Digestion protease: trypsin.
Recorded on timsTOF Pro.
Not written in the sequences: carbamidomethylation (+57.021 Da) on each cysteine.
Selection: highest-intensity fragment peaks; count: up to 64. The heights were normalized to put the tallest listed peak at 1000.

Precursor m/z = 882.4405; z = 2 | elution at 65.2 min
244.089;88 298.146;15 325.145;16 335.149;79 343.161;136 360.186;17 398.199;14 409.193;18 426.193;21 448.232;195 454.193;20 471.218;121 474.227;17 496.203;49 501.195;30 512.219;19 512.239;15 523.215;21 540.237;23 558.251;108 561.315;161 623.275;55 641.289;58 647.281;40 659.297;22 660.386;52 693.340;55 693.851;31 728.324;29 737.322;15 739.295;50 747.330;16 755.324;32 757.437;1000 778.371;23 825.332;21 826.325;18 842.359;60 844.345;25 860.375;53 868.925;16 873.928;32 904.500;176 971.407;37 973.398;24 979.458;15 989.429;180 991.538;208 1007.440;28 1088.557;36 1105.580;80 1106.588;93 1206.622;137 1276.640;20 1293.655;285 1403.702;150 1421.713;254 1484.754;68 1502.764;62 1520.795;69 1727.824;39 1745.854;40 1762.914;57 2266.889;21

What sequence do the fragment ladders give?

Given a precursor m/z of 882.4405 and a charge of 2+, the neutral mass equals 1762.866 Da.

y ladder from the C-terminus, baseline water + proton = 19.018:
y2 335.149: +316.131 = maybe C(+57.02) + R; order not shown
y3 448.232: +113.083 = L/I
y4 561.315: +113.083 = L/I
y5 660.386: +99.071 = V
y6 757.437: +97.051 = P
y7 904.500: +147.063 = F
y8 991.538: +87.038 = S
y9 1105.580: +114.042 = N
y10 1206.622: +101.042 = T
y11 1293.655: +87.033 = S
y12 1421.713: +128.058 = Q
y13 1520.795: +99.082 = V
Beyond the last y ion, up to the whole peptide (MH+): 243.08 = maybe D + Q, or E + N; order not shown

Reading from the N-terminal end, the b series starts at a proton (1.007):
b2 244.089: +243.082 = maybe D + Q, or E + N, or G + W; order not shown
b3 343.161: +99.072 = V
b4 471.218: +128.057 = Q
b5 558.251: +87.033 = S
b6 659.297: +101.046 = T
b8 860.375: +201.078 = maybe N + S; order not shown
b9 1007.440: +147.065 = F

So far the sequence reads {243.082}VQSTNSFPVLL{316.131}, with masses in place of the unread parts. Mass does not tell L from I, so L stands for either.

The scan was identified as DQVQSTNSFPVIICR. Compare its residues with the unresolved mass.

243.082: DQ, 243.086 by calculation
316.131: C[Carbamidomethyl]R, 316.132 by calculation
Whole peptide: calculated 1762.867 Da, measured 1762.866.

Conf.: 99%
Annotated peaks:
y6	757.44
y11	1293.66
y12	1421.71
y8	991.54
y3	448.23
b9-H2O	989.43
y7	904.50
y4	561.32
y12-H2O	1403.70
y10	1206.62
b3	343.16
b4	471.22
b5	558.25
y9 M+1	1106.59
b2	244.09
y9	1105.58
y2	335.15
y13	1520.80
y13-H2O	1502.76
b8-H2O	842.36
b6-H2O	641.29
b8	860.38
y5	660.39
y9-NH3	1088.56
precursor-NH3++	873.93
b7-H2O	755.32
b9	1007.44
b5-H2O	540.24
b6	659.30
y11-NH3	1276.64
b4-NH3	454.19
b3-H2O	325.15